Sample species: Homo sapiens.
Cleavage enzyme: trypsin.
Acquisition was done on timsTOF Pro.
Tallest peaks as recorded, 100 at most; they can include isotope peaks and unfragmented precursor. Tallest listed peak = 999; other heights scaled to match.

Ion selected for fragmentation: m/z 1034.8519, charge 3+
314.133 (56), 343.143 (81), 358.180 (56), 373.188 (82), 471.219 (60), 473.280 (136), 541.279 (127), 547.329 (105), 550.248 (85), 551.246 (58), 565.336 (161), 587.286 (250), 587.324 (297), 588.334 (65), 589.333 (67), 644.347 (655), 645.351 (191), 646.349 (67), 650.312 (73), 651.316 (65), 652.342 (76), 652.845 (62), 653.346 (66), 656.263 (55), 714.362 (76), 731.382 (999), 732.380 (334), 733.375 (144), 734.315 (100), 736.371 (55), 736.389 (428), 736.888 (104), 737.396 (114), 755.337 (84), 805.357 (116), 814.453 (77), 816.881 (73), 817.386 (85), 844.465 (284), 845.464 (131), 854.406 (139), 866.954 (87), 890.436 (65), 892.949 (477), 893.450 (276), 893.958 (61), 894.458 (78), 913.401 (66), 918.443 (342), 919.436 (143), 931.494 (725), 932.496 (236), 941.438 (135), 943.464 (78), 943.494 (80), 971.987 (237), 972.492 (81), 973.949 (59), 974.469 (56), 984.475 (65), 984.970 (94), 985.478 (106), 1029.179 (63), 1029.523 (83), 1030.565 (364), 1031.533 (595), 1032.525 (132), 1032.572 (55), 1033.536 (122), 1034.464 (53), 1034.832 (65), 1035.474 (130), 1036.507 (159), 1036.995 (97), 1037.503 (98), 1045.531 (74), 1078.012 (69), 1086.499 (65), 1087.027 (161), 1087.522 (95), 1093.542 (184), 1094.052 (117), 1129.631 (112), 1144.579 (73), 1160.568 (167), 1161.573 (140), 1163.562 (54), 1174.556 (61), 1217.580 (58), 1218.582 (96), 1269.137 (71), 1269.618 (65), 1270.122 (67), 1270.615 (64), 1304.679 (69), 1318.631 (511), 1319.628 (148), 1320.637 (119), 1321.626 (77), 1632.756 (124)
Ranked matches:
1) MGVEAVM[Oxidation]ALLEGTPDTPAC[Propionamide]VVSLSGNQAVR, 0.99
Mods: oxidation on M7 and propionamide on C19
Formula: C130H220N36O45S3
Precursor mass error: +4.6 ppm
Share of listed intensity explained: 66%
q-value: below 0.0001
Source protein: ATP-dependent 6-phosphofructokinase, muscle type (PFKM, P08237)
Protein positions: 316-345
Species: Homo sapiens
Measured neutral mass: 3101.534 Da
Order not shown by the fragments: M1-V6, P14-T16, P17-A18, Q27-R30
Matched peaks: 314.133 -> TPD internal; 343.143 -> PAC[Propionamide] internal; 373.188 -> C[Propionamide]VV internal; 473.280 -> y4; 541.279 -> PAC[Propionamide]VV internal; 587.286 -> b6; 587.324 -> y5; 644.347 -> y6; 645.351 -> y6 iso1; 646.349 -> y6 iso2; 652.342 -> y12 2+; 652.845 -> y12 2+ iso1; 653.346 -> y12 2+ iso2; 714.362 -> y7-NH3; 731.382 -> y7; 732.380 -> y7 iso1; 734.315 -> b7; 736.389 -> y14 2+; 736.888 -> y14 2+ iso1; 737.396 -> y14 2+ iso2; 805.357 -> b8; 844.465 -> y8; 845.464 -> y8 iso1; 892.949 -> y17 2+; 893.450 -> y17 2+ iso1; 893.958 -> y17 2+ iso2; 894.458 -> y17 2+ iso3; 918.443 -> b9; 931.494 -> y9; 932.496 -> y9 iso1; 943.464 -> y18 2+; 971.987 -> y19 2+; 972.492 -> y19 2+ iso1; 1030.565 -> y10; 1031.533 -> b10; 1036.507 -> y20 2+; 1129.631 -> y11; 1160.568 -> b11; 1161.573 -> b11 iso1; 1217.580 -> b12; 1318.631 -> b13; 1319.628 -> b13 iso1; 1320.637 -> b13 iso2